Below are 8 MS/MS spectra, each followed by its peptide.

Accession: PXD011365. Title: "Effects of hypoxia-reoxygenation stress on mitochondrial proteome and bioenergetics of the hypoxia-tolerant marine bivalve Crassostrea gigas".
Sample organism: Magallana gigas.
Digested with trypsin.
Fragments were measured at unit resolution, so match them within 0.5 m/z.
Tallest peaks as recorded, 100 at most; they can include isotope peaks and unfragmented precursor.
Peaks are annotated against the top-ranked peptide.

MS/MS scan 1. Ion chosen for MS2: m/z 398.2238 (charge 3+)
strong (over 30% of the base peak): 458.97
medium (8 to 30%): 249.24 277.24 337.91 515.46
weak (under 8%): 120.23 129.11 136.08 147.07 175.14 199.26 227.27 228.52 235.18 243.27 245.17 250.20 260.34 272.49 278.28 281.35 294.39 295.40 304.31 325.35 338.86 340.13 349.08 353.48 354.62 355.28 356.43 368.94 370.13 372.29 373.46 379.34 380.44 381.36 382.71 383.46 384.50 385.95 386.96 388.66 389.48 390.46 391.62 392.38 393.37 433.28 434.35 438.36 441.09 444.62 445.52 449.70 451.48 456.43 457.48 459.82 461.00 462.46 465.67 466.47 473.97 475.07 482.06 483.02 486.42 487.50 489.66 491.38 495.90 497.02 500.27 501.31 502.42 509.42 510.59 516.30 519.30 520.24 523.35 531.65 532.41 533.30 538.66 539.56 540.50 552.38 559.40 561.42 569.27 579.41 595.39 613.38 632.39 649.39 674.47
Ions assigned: 337.91 y5++; 458.97 y7++ +LE; 515.46 y8++ +L; 277.24 b2 +YL; 519.30 b4 +LE; 249.24 a2; 520.24 b4 iso1
Candidate: YLLELKEER
Certainty: confident
Modified residues: none
Monoisotopic mass: 1191.6499 Da
Share of listed intensity explained: 68%
Order not shown by the fragments: L3-E4, L5-R9

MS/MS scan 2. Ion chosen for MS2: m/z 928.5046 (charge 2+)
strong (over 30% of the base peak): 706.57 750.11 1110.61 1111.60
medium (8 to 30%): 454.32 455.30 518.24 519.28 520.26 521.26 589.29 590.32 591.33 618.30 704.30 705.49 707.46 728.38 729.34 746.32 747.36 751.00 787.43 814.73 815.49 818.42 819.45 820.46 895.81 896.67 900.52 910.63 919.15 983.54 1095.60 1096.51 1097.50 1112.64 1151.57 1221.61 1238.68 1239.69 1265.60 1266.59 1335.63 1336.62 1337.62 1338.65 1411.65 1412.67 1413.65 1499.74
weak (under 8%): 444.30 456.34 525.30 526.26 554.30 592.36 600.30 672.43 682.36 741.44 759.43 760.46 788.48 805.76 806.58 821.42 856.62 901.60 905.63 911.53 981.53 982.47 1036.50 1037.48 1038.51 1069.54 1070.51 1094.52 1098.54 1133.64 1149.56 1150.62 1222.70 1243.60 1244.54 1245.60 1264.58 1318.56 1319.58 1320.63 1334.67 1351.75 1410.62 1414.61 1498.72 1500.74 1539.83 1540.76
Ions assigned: 672.43 y6; 787.43 y7 +D; 900.52 y8 +L; 1110.61 y10 +PL; 1238.68 y11 +Q; 1351.75 y12 +L; 1498.72 y13 +M(+15.99); 750.11 y13++; 856.62 y16++ +AAA; 618.30 b7; 746.32 b8 +Q; 1069.54 b11 +PLL; 1539.83 b15; 1221.61 y11-NH3; 1334.67 y12-NH3; 600.30 b7-H2O; 728.38 b8-H2O; 590.32 a7; 747.36 b8 iso1; 788.48 y7 iso1; 901.60 y8 iso1; 1070.51 b11 iso1; 1111.60 y10 iso1; 1222.70 y11-NH3 iso1; 1239.69 y11 iso1; 1540.76 b15 iso1
Candidate: GSAAAM(+15.99)LQPLLDNQIGLK
Certainty: confident
Modified residues: oxidation on M6
Monoisotopic mass: 1854.9873 Da
Share of listed intensity explained: 33%
Order not shown by the fragments: G1-S2, P9-L10, N13-I15, G16-K18

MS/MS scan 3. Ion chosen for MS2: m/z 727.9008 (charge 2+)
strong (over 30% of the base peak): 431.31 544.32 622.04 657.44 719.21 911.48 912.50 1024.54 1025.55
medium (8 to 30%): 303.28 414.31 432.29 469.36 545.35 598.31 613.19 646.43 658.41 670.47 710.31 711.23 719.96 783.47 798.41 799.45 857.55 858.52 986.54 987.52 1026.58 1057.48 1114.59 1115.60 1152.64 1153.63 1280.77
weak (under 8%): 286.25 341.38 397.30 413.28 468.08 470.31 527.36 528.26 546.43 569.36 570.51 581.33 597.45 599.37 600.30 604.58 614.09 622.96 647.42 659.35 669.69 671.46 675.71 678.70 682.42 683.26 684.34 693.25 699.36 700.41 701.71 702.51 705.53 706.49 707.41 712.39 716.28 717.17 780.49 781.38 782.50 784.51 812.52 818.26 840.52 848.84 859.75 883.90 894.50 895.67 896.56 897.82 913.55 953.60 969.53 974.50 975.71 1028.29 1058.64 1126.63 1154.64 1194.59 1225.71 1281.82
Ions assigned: 303.28 y2 +QR; 431.31 y3 +Q; 544.32 y4 +L; 657.44 y5 +I; 857.55 y7 +EA; 986.54 y8 +E; 1057.48 y9 +A; 1114.59 y10 +G; 622.04 y11++ +Q; 469.36 b5; 598.31 b6 +E; 798.41 b8 +EA; 911.48 b9 +I; 1024.54 b10 +L; 1152.64 b11 +Q; 1280.77 b12 +Q; 286.25 y2-NH3; 413.28 y3-H2O; 414.31 y3-NH3; 527.36 y4-NH3; 840.52 y7-NH3; 969.53 y8-NH3; 1225.71 y11-NH3; 581.33 b6-NH3; 710.31 b7-NH3; 780.49 b8-H2O; 894.50 b9-NH3; 699.36 a7; 719.21 precursor-H2O++; 432.29 y3 iso1; 470.31 b5 iso1; 545.35 y4 iso1; 658.41 y5 iso1; 799.45 b8 iso1; 858.52 y7 iso1; 895.67 b9-NH3 iso1; 912.50 b9 iso1; 987.52 y8 iso1; 1025.55 b10 iso1; 1058.64 y9 iso1; 1115.60 y10 iso1; 1153.63 b11 iso1; 1281.82 b12 iso1
Candidate: VLQGAEEAILQQR
Certainty: confident
Modified residues: none
Monoisotopic mass: 1453.7889 Da
Share of listed intensity explained: 76%
Order not shown by the fragments: V1-L2, E7-A8

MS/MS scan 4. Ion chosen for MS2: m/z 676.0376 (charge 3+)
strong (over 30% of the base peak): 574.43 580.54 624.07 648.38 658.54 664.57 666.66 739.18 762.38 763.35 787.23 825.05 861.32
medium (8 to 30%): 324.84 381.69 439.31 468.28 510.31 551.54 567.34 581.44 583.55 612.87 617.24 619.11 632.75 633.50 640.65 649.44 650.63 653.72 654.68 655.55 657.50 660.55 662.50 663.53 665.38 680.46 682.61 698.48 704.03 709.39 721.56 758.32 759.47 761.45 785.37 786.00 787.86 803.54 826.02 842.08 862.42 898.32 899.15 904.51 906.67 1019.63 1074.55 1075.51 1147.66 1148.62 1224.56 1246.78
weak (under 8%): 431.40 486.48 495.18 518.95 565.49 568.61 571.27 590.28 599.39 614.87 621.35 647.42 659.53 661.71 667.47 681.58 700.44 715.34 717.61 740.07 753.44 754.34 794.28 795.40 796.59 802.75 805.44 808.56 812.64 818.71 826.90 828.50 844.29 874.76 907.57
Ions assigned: 648.38 y5; 324.84 y5++; 762.38 y6 +N; 861.32 y7 +V; 431.40 y7++; 721.56 y12++; 785.37 y13++ +K; 842.08 y14++ +L; 698.48 b6; 795.40 b7 +P; 583.55 b10++ +ELQ; 439.31 b4-H2O; 567.34 b5-H2O; 680.46 b6-H2O; 574.43 b10-H2O++; 1246.78 b11-H2O; 624.07 b11-H2O++; 649.44 y5 iso1; 763.35 y6 iso1; 862.42 y7 iso1
Candidate: ETILKLPELQVNPFNDR
Certainty: confident
Modified residues: none
Monoisotopic mass: 2025.0895 Da
Share of listed intensity explained: 33%
Order not shown by the fragments: E1-I3, E8-Q10, P13-R17

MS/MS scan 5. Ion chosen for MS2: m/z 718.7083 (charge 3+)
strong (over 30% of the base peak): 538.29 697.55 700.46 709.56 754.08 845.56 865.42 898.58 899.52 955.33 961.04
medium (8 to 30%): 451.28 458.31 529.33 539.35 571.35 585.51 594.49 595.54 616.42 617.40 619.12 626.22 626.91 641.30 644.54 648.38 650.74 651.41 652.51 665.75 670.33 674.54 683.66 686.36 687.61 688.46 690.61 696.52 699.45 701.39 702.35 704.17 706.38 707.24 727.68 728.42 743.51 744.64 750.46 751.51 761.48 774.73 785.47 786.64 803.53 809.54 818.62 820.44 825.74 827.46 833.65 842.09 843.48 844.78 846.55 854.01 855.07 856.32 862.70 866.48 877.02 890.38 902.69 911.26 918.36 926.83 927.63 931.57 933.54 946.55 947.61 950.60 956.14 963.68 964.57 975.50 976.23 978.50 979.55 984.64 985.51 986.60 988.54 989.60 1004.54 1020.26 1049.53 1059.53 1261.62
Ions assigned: 845.56 y8; 538.29 y10++ +TE; 697.55 y13++ +GFN; 754.08 y14++ +I; 854.01 y16++ +AE; 984.64 y18++ +NF; 648.38 b6; 761.48 b7 +I; 961.04 b18++; 1004.54 b19++ +S; 846.55 y8 iso1
Candidate: SVNFAEIGFNTEGLQTLVSK
Certainty: fairly confident
Modified residues: none
Monoisotopic mass: 2153.1004 Da
Share of listed intensity explained: 19%
Order not shown by the fragments: S1-V2, N3-F4, A5-E6, G8-N10, T11-E12, G13-V18

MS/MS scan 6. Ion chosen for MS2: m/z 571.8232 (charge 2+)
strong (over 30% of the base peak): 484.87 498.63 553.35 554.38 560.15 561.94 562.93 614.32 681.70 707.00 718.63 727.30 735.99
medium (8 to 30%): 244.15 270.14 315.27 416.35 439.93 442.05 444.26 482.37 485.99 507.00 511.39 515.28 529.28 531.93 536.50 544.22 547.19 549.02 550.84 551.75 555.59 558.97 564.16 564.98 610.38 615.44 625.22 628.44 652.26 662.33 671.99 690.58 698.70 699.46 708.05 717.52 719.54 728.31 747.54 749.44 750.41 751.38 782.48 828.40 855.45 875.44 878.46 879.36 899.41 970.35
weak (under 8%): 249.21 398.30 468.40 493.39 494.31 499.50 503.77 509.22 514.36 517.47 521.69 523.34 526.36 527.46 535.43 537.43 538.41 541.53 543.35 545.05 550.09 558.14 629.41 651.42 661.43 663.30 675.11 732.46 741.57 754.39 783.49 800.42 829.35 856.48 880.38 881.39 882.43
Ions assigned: 244.15 y2 +PK; 315.27 y3 +A; 444.26 y4 +E; 515.28 y5 +A; 614.32 y6 +V; 727.30 y7 +I; 855.45 y8 +Q; 484.87 y9++ +I; 529.28 b5; 628.44 b6 +V; 699.46 b7 +A; 828.40 b8 +E; 899.41 b9 +A; 270.14 b3-H2O; 398.30 b4-H2O; 610.38 b6-H2O; 881.39 b9-H2O; 800.42 a8; 562.93 precursor-H2O++; 629.41 b6 iso1; 728.31 y7 iso1; 829.35 b8 iso1; 856.48 y8 iso1
Candidate: SSIQIVAEAPK
Certainty: confident
Modified residues: none
Monoisotopic mass: 1141.6343 Da
Share of listed intensity explained: 31%
Order not shown by the fragments: P10-K11

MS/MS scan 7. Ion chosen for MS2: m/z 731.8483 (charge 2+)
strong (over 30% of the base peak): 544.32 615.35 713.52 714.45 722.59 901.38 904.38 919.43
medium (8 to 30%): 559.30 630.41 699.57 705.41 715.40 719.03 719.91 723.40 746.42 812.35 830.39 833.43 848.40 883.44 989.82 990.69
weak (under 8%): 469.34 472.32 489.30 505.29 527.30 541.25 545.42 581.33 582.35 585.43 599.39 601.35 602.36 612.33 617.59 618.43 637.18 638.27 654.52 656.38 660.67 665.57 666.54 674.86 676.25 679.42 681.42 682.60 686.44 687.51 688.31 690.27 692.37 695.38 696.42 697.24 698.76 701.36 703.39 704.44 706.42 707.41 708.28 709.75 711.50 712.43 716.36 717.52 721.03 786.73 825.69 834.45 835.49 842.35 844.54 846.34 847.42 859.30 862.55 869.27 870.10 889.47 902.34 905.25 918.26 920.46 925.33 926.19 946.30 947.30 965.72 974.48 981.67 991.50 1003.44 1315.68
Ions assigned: 544.32 y5; 615.35 y6 +A; 746.42 y7 +M; 833.43 y8 +S; 904.38 y9 +A; 1003.44 y10 +V; 559.30 b6; 630.41 b7 +A; 848.40 b9 +SM; 919.43 b10 +A; 527.30 y5-NH3; 541.25 b6-H2O; 612.33 b7-H2O; 830.39 b9-H2O; 901.38 b10-H2O; 722.59 precursor-H2O++; 545.42 y5 iso1; 834.45 y8 iso1; 902.34 b10-H2O iso1; 905.25 y9 iso1; 920.46 b10 iso1
Candidate: TAADTVASMAPGNTR
Certainty: confident
Modified residues: none
Monoisotopic mass: 1461.6882 Da
Share of listed intensity explained: 47%
Order not shown by the fragments: T1-T5, P11-R15

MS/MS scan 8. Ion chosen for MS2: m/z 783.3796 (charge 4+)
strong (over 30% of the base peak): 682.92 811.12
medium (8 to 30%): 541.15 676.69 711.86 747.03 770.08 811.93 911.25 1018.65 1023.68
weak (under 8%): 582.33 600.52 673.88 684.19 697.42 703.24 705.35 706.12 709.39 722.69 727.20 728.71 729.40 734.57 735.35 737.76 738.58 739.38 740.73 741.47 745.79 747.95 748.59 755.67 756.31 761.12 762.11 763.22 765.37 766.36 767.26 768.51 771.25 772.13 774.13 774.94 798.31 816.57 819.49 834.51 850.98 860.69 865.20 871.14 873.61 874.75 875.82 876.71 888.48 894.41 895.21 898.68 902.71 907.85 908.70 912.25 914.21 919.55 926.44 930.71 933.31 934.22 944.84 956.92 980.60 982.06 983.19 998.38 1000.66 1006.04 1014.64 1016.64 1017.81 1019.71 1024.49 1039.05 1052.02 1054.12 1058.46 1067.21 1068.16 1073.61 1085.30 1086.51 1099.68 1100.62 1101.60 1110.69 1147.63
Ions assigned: 811.12 y16++; 541.15 y16+++; 1023.68 y20++; 682.92 y20+++; 711.86 y21+++ +S; 684.19 b5; 798.31 b6 +N; 998.38 b8 +IS; 676.69 y13++ or y20-H2O+++; 911.25 y18++ or b7
Candidate: MMEEYNISSPQTVPATGPHGMVNKGDVLK
Certainty: confident
Modified residues: none
Monoisotopic mass: 3129.4933 Da
Share of listed intensity explained: 39%
Order not shown by the fragments: M1-Y5, I7-S8, P10-V13, P14-K29